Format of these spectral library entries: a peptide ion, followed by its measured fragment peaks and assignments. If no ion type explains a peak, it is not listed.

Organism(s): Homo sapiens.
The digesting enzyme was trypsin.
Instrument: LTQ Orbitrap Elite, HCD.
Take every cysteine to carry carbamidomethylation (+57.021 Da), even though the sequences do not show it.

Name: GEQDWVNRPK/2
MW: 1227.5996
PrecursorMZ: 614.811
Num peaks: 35
101.0714 657 immonium Q
102.0554 149 immonium E
112.0875 71 immonium R-NH3
129.1031 230 y1-H2O+
147.1139 94 y1+
159.0777 843 a2+
159.0918 548 immonium W
187.0727 652 b2+
216.0995 77 int(QD-CO)
226.1562 116 y2-H2O+
240.0997 170 int(EQ-H2O)
244.0943 637 int(QD)
244.1671 421 y2+
258.1103 89 int(EQ)
271.1532 203 int(NR)
274.1203 92 int(DW-CO)
297.1214 72 b3-H2O+
302.1161 133 int(DW)
315.1319 141 b3+
370.2221 258 int(VNR)
383.2430 100 y3-NH3+
400.2706 217 y3+
412.1532 78 b4-H2O+
430.1611 194 b4+
497.2865 298 y4-NH3+
512.7733 134 y8-H2O++
513.2700 150 y8-NH3++
514.3129 999 y4+
556.3021 159 int(WVNR)
596.3560 227 y5-NH3+
799.4642 944 y6+
897.4608 171 y7-NH3+
914.4896 673 y7+
1025.5250 228 y8-NH3+
1042.5497 191 y8+
How sure: 99%

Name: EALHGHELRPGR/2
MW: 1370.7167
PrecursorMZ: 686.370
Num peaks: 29
102.0552 102 a1+
110.0717 999 immonium H
112.0875 97 immonium R-NH3
155.0828 90 int(PG)
157.1090 142 y1-H2O+
158.0934 140 y1-NH3+
173.0931 149 a2+
175.1199 870 y1+
183.0768 79 b2-H2O+
195.0886 184 int(HG)
201.0883 282 b2+
251.1521 104 int(LH)
312.1663 101 y3-NH3+
324.1319 97 int(GHE)
329.1951 431 y3+
423.2390 127 a4+
451.2331 140 b4+
521.2755 244 y9-NH3++
529.7860 340 y9++
581.3575 117 y5-NH3+
586.3342 109 y10++
599.3137 99 b11++
621.8472 155 y11++
677.3633 268 precursor-H2O++
677.8605 276 precursor-NH3++
710.4026 81 y6-NH3+
847.4609 119 y7-NH3+
904.4786 353 y8-NH3+
921.5041 189 y8+
How sure: 99%